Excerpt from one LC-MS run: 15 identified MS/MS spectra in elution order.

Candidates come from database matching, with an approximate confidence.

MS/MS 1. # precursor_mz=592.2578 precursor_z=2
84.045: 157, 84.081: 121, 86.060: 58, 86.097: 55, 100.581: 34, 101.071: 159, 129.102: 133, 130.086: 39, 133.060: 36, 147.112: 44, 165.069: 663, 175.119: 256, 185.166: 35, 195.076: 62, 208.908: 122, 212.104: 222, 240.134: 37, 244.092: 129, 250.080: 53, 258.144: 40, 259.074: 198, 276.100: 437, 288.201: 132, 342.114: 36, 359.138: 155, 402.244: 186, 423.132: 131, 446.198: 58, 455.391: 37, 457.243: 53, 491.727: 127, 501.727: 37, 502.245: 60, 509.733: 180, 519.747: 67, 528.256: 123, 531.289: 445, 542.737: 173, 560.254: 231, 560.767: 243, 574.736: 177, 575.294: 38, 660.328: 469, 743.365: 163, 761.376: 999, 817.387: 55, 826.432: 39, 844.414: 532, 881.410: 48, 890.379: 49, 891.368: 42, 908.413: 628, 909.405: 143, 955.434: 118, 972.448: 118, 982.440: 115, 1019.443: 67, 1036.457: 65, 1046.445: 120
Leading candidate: M(ox)QM(ox)TEENLR [almost certain]
Mods: oxidation on M1 and oxidation on M3; Mass error: +0.1 ppm; Explained intensity: 63%; Bond coverage: 8 of 8
Marked peaks: 84.05 [imm E-H2O], 86.10 [imm L/I], 101.07 [imm Q], 175.12 [y1], 212.10 [b2-CH4SO], 244.09 [int. EN], 259.07 [b2-NH3], 276.10 [b2], 288.20 [y2], 359.14 [b3-CH4SO], 402.24 [y3], 423.13 [b3], 446.20 [y7-NH3(2+)], 509.73 [y8-H2O(2+)], 531.29 [y4], 560.25 [p-CH4SO(2+)], 660.33 [y5], 743.37 [y6-H2O], 761.38 [y6], 844.41 [y7-CH4SO], 908.41 [y7], 1019.44 [y8-NH3], 1036.46 [y8]

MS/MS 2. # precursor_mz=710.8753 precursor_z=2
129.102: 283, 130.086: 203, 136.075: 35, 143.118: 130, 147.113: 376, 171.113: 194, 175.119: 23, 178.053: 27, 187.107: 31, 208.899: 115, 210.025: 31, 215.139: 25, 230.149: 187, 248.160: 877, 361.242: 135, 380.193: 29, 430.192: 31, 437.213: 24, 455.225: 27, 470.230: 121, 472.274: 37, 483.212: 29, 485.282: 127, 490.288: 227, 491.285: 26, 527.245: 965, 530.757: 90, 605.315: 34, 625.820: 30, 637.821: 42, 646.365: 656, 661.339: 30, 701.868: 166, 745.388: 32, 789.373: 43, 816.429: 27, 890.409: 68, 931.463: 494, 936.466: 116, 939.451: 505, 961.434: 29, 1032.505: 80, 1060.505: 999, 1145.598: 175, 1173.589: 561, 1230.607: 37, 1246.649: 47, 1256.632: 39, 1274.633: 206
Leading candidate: VAASRPYADEITK [almost certain]
Mods: none; Mass error: +0.2 ppm; Explained intensity: 68%; Bond coverage: 8 of 12
Marked peaks: 129.10 [y1-H2O], 130.09 [y1-NH3], 136.08 [imm Y], 143.12 [a2], 147.11 [y1], 171.11 [b2], 215.14 [int. IT], 230.15 [y2-H2O], 248.16 [y2], 361.24 [y3], 472.27 [y4-H2O], 485.28 [b5], 490.29 [y4], 530.76 [b10(2+)], 605.32 [y5], 625.82 [y11(2+)], 637.82 [b12(2+)], 661.34 [y12(2+)], 701.87 [p-H2O(2+)], 816.43 [b8], 931.46 [b9], 936.47 [y8], 1032.51 [a10], 1060.51 [b10], 1145.60 [a11], 1173.59 [b11], 1246.65 [a12], 1256.63 [b12-H2O], 1274.63 [b12]

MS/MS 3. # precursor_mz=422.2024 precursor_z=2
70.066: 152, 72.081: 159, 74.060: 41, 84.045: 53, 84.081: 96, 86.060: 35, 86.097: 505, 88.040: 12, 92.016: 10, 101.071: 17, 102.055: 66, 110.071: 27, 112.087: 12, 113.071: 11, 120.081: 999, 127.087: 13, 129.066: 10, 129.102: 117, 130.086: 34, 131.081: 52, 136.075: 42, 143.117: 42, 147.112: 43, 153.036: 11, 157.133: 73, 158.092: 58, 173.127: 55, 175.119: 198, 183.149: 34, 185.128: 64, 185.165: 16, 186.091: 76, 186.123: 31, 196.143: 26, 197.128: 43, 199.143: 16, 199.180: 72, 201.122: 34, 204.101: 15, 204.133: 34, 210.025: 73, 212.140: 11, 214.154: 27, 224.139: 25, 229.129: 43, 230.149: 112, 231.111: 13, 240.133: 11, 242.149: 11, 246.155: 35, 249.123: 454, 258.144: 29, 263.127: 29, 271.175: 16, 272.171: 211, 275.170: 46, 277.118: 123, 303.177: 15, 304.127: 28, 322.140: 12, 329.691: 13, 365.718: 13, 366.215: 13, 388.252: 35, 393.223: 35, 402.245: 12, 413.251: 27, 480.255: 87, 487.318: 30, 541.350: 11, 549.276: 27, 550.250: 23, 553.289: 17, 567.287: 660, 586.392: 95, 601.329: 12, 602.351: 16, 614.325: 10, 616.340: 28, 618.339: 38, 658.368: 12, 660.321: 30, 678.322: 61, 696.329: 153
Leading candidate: FESSFAR [almost certain]
Mods: none; Mass error: -2.4 ppm; Explained intensity: 50%; Bond coverage: 6 of 6
Marked peaks: 84.05 [imm E-H2O], 102.06 [imm E], 112.09 [imm R-NH3], 120.08 [imm F], 158.09 [y1-NH3], 175.12 [y1], 229.13 [y2-NH3], 246.16 [y2], 249.12 [a2], 277.12 [b2], 304.13 [int. SSF-H2O], 322.14 [int. SSF], 393.22 [y3], 480.26 [y4], 549.28 [y5-H2O], 567.29 [y5], 678.32 [y6-H2O], 696.33 [y6]

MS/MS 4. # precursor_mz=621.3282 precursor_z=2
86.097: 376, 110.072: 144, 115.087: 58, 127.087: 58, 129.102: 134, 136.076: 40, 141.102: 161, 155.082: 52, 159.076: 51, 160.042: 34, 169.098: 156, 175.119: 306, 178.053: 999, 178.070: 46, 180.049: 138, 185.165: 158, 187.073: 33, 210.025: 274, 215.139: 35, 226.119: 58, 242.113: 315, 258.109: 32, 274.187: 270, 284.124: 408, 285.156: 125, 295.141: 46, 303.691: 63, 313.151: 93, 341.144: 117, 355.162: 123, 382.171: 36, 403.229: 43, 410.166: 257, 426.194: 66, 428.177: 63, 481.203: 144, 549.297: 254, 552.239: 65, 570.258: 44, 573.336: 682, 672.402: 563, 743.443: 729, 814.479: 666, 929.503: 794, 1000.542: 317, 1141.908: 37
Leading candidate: SGPADAAVGIEVR [almost certain]
Mods: none; Mass error: +0.5 ppm; Explained intensity: 77%; Bond coverage: 10 of 12
Marked peaks: 86.10 [imm L/I], 127.09 [int. GP-CO], 141.10 [int. PA-CO], 155.08 [int. GP], 159.08 [int. AD-CO], 169.10 [int. PA], 175.12 [y1], 187.07 [int. AD], 226.12 [int. GPA], 242.11 [b3], 258.11 [int. ADA], 274.19 [y2], 284.12 [int. PAD], 285.16 [a4], 295.14 [b4-H2O], 313.15 [b4], 341.14 [int. GPAD], 355.16 [int. PADA], 403.23 [y3], 410.17 [b5-H2O], 428.18 [b5], 481.20 [b6-H2O], 549.30 [y11(2+)], 552.24 [b7-H2O], 570.26 [b7], 573.34 [y5], 672.40 [y6], 743.44 [y7], 814.48 [y8], 929.50 [y9], 1000.54 [y10]

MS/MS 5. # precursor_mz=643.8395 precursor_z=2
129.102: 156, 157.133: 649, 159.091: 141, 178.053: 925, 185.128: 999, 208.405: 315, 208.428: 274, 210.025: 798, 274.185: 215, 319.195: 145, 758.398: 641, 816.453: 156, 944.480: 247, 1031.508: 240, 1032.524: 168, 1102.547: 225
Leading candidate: LAASWDGPAVTAK [highly likely]
Mods: none; Mass error: -1.7 ppm; Explained intensity: 55%; Bond coverage: 5 of 12
Marked peaks: 129.10 [y1-H2O], 157.13 [a2], 159.09 [imm W], 185.13 [b2], 319.20 [y3], 758.40 [y8], 944.48 [y9], 1031.51 [y10], 1102.55 [y11]

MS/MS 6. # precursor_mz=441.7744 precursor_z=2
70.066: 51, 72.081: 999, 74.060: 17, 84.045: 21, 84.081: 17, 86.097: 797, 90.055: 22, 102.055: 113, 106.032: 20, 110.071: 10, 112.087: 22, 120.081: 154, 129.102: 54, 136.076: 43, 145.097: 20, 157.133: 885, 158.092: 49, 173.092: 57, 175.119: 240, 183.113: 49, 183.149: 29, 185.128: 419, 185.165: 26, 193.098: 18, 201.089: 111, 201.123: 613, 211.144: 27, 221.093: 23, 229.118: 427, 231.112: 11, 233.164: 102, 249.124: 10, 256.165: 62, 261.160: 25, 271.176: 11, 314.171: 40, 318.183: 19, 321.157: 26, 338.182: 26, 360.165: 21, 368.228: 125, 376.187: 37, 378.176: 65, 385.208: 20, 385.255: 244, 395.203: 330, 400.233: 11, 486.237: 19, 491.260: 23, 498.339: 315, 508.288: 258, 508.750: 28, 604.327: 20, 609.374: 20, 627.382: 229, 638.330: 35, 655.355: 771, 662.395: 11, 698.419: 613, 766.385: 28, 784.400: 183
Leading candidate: ALAELPIR [almost certain]
Mods: none; Mass error: +0.9 ppm; Explained intensity: 48%; Bond coverage: 5 of 7
Marked peaks: 70.07 [imm P], 84.05 [imm E-H2O], 86.10 [imm L/I], 102.06 [imm E], 112.09 [imm R-NH3], 157.13 [a2], 158.09 [y1-NH3], 175.12 [y1], 183.15 [int. LP-CO], 185.13 [b2], 211.14 [int. LP], 256.17 [b3], 271.18 [y2-NH3], 314.17 [int. LAE], 368.23 [y3-NH3], 385.21 [b4], 385.26 [y3], 498.34 [y4], 609.37 [y5-H2O], 627.38 [y5], 698.42 [y6]
Further peaks fit a co-eluting peptide: VEFLGYR (2+, m/z 442.24): 229.12 [b2], 338.18 [y2], 376.19 [b3], 395.20 [y3], 508.29 [y4], 655.36 [y5], 784.40 [y6]

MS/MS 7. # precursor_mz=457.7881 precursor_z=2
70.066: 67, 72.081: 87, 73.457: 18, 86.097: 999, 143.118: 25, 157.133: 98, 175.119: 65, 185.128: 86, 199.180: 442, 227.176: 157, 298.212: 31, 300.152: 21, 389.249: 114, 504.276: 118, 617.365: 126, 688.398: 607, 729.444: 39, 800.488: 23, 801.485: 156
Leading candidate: ILAIDLTR [almost certain]
Mods: none; Mass error: +2.2 ppm; Explained intensity: 91%; Bond coverage: 6 of 7
Marked peaks: 86.10 [imm L/I], 157.13 [int. LA-CO], 175.12 [y1], 185.13 [int. LA], 199.18 [a2], 227.18 [b2], 298.21 [b3], 389.25 [y3], 504.28 [y4], 617.37 [y5], 688.40 [y6], 801.49 [y7]

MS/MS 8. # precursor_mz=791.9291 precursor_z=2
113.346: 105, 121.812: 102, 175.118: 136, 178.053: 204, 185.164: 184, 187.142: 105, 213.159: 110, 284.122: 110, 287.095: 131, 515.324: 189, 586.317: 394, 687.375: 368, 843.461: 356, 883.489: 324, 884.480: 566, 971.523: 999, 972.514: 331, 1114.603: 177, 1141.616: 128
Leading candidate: VINDGLGAGVGDQVLR [highly likely]
Mods: none; Mass error: -2.4 ppm; Explained intensity: 52%; Bond coverage: 7 of 15
Marked peaks: 175.12 [y1], 185.16 [a2], 213.16 [b2], 287.10 [int. NDG], 515.32 [y4], 687.38 [y6], 843.46 [y8], 971.52 [y10], 1141.62 [y12]

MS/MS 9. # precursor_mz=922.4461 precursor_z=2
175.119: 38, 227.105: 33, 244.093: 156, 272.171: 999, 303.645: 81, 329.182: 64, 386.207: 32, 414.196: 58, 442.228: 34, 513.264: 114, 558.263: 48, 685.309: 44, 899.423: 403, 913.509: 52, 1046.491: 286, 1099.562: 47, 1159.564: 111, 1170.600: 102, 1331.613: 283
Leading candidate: AGDLGVGDIFPTAENDPR [highly likely]
Mods: none; Mass error: +1.5 ppm; Explained intensity: 83%; Bond coverage: 8 of 17
Marked peaks: 175.12 [y1], 244.09 [b3], 272.17 [y2], 414.20 [b5], 513.26 [b6], 685.31 [b8], 899.42 [y8], 1046.49 [y9], 1159.56 [y10], 1331.61 [y12]

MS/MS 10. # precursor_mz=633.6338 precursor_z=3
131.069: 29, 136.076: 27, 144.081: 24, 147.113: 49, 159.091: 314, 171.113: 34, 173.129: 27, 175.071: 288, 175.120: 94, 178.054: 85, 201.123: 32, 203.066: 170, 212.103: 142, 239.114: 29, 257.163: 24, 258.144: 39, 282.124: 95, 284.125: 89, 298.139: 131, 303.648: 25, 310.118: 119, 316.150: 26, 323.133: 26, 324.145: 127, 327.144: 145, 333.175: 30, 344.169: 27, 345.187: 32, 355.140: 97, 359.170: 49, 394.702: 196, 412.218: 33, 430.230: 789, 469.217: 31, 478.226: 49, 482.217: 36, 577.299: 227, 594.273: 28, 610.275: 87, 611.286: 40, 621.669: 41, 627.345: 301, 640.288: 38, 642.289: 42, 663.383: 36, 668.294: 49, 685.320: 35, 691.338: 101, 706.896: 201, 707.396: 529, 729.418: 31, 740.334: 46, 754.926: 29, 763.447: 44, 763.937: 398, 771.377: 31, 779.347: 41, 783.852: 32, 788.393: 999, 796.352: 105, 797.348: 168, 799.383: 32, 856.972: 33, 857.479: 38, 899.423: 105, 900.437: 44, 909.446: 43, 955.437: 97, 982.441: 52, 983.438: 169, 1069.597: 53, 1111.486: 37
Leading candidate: DSLWHTGWQPNFPGEK [almost certain]
Mods: none; Mass error: +2.5 ppm; Explained intensity: 59%; Bond coverage: 11 of 15
Marked peaks: 147.11 [y1], 159.09 [imm W], 173.13 [int. SL-CO], 175.07 [a2], 201.12 [int. SL], 203.07 [b2], 212.10 [int. PN], 239.11 [int. HT], 258.14 [y2-H2O], 284.13 [int. PGE], 298.14 [b3-H2O], 316.15 [b3], 324.15 [int. WH], 333.18 [y3], 359.17 [int. PNF], 394.70 [y7(2+)], 412.22 [y4-H2O], 430.23 [y4], 469.22 [int. GWQP], 482.22 [int. WHTG], 577.30 [y5], 642.29 [int. PNFPGE], 691.34 [y6], 740.33 [b6], 771.38 [y7-NH3], 779.35 [b7-H2O], 783.85 [b13(2+)], 788.39 [y7], 797.35 [b7], 899.42 [y8-NH3], 955.44 [a8], 983.44 [b8], 1111.49 [b9]

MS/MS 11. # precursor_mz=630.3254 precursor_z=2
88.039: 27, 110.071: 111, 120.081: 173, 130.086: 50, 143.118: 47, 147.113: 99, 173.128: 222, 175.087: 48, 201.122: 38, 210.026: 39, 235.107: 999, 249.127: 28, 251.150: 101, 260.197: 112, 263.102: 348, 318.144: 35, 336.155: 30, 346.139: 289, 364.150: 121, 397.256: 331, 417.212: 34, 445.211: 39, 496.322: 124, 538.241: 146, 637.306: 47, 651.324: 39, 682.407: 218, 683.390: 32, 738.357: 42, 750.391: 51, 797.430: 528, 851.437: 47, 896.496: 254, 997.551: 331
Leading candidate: DFTVDWVHLK [almost certain]
Mods: none; Mass error: +1.3 ppm; Explained intensity: 91%; Bond coverage: 8 of 9
Marked peaks: 88.04 [a1], 110.07 [imm H], 120.08 [imm F], 130.09 [y1-NH3], 147.11 [y1], 173.13 [int. TV-CO], 201.12 [int. TV], 235.11 [a2], 251.15 [int. HL], 260.20 [y2], 263.10 [b2], 336.16 [a3], 346.14 [b3-H2O], 364.15 [b3], 397.26 [y3], 445.21 [b4-H2O], 496.32 [y4], 538.24 [int. DWVH], 682.41 [y5], 797.43 [y6], 896.50 [y7], 997.55 [y8]

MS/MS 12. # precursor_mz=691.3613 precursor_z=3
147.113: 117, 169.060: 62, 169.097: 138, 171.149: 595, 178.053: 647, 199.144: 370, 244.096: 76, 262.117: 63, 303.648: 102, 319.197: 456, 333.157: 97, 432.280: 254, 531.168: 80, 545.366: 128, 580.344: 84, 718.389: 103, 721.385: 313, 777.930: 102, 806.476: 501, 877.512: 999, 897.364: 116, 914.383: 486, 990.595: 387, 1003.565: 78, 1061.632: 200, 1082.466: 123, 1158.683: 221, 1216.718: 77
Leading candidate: VVANDDDQGPAIANFLITAK [almost certain]
Mods: none; Mass error: +1.7 ppm; Explained intensity: 80%; Bond coverage: 10 of 19
Marked peaks: 147.11 [y1], 169.10 [int. PA], 171.15 [a2], 199.14 [b2], 262.12 [int. NF], 319.20 [y3], 333.16 [int. ANF], 432.28 [y4], 545.37 [y5], 721.39 [y14-NH3(2+)], 806.48 [y7], 877.51 [y8], 897.36 [b9-NH3], 914.38 [b9], 990.60 [y9], 1061.63 [y10], 1082.47 [b11], 1158.68 [y11]

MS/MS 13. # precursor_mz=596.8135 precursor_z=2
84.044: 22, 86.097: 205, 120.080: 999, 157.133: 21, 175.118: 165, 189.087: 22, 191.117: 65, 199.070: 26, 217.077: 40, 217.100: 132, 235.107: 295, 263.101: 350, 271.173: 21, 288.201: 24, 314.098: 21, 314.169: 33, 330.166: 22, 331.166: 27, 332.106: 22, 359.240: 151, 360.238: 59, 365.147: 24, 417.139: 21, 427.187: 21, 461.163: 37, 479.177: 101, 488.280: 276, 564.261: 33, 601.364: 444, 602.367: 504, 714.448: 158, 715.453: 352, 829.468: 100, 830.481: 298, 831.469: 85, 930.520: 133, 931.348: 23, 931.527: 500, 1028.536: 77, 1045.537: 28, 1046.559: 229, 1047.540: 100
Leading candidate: FDTDILEALR [almost certain]
Mods: none; Mass error: -0.9 ppm; Explained intensity: 58%; Bond coverage: 9 of 9
Marked peaks: 84.04 [imm E-H2O], 86.10 [imm L/I], 120.08 [imm F], 175.12 [y1], 235.11 [a2], 263.10 [b2], 271.17 [y2-NH3], 288.20 [y2], 314.10 [int. DTD-H2O], 314.17 [int. LEA], 330.17 [int. TDI], 332.11 [int. DTD], 359.24 [y3], 461.16 [b4-H2O], 479.18 [b4], 488.28 [y4], 601.36 [y5], 714.45 [y6], 829.47 [y7], 930.52 [y8], 1045.54 [y9]

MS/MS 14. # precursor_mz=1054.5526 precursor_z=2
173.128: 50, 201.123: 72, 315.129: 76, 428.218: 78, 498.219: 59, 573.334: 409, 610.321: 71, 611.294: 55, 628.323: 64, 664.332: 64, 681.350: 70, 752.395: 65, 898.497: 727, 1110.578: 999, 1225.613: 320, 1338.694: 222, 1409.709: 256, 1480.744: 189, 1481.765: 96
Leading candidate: TVAENLAALDPDPIDGEVLR [highly likely]
Mods: none; Mass error: +5.2 ppm; Explained intensity: 94%; Bond coverage: 8 of 19
Marked peaks: 173.13 [a2], 201.12 [b2], 315.13 [int. AEN], 498.22 [b5-NH3], 573.33 [y5], 610.32 [b6-H2O], 611.29 [b6-NH3], 628.32 [b6], 681.35 [b7-H2O], 752.40 [b8-H2O], 898.50 [y8], 1110.58 [y10], 1225.61 [y11], 1338.69 [y12], 1409.71 [y13], 1480.74 [y14]

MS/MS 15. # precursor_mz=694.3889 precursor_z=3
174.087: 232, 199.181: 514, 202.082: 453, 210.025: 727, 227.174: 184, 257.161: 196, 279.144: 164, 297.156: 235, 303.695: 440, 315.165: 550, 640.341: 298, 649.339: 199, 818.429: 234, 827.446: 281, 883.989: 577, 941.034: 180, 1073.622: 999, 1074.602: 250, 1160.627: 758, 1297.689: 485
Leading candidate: NSIITAALHSPFNLNLLSR [highly likely]
Mods: none; Mass error: +0.9 ppm; Explained intensity: 69%; Bond coverage: 6 of 18
Marked peaks: 174.09 [a2], 202.08 [b2], 227.17 [int. II], 297.16 [b3-H2O], 315.17 [b3], 640.34 [y11-H2O(2+)], 649.34 [y11(2+)], 818.43 [y15-H2O(2+)], 827.45 [y15(2+)], 883.99 [y16(2+)], 1073.62 [y9], 1160.63 [y10], 1297.69 [y11]

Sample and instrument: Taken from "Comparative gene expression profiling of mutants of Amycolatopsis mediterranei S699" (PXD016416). The specimen is from Amycolatopsis mediterranei S699. enzyme=trypsin. Recorded on Q Exactive.